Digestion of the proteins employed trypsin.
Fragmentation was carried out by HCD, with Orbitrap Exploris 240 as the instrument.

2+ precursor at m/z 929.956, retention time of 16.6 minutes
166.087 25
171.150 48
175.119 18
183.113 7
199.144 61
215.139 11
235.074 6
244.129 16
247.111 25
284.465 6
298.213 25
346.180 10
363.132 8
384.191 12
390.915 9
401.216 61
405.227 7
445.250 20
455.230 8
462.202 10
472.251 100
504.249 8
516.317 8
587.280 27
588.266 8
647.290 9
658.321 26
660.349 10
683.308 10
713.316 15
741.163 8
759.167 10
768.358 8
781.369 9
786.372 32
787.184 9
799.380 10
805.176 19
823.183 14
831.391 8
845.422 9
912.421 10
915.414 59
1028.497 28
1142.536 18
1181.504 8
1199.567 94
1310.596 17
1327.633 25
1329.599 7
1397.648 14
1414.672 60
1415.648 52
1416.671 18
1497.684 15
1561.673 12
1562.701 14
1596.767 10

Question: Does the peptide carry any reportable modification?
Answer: Yes, namely oxidation on M4.

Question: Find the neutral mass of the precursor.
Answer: The m/z less the proton mass (1.00728), all multiplied by 2, is 1857.897 Da.

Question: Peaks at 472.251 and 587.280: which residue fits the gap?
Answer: Difference 115.029, in line with aspartate (D) (residue mass 115.027).

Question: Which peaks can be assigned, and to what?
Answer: y1+ 175.12, y3+ 401.22, y4+ 472.25, y5+ 587.28, y6+ 658.32, y7+ 786.37, y8+ 915.41, y9+ 1028.50, y10+ 1142.54, y11+ 1199.57, y12+ 1327.63, y13+ 1414.67, y14+ 1561.67, b2+ 199.14, b3+ 298.21, b4+ 445.25, b6+ 660.35, b8+ 831.39, y3-NH3+ 384.19, y4-NH3+ 455.23, y7-H2O+ 768.36, y12-NH3+ 1310.60, y13-NH3+ 1397.65, y15-CH4SO+ 1596.77, a2+ 171.15, internal M(+15.99)S 235.07, internal VM(+15.99) 247.11, internal VVM(+15.99) 346.18, internal M(+15.99)SQ 363.13, internal VM(+15.99)SQ 462.20

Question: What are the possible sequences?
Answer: VVVM(+15.99)SQGNIEQADAPER
Assignment confidence: very strong, 99%
Other contenders: n/a

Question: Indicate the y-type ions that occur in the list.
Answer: y1, y3, y4, y5, y6, y7, y8, y9, y10, y11, y12, y13 and y14.

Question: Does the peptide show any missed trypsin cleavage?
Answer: Zero missed sites.

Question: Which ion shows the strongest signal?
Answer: Ion: y4+. m/z: 472.251. Corresponds to the last 4 residues (APER), charge 1+.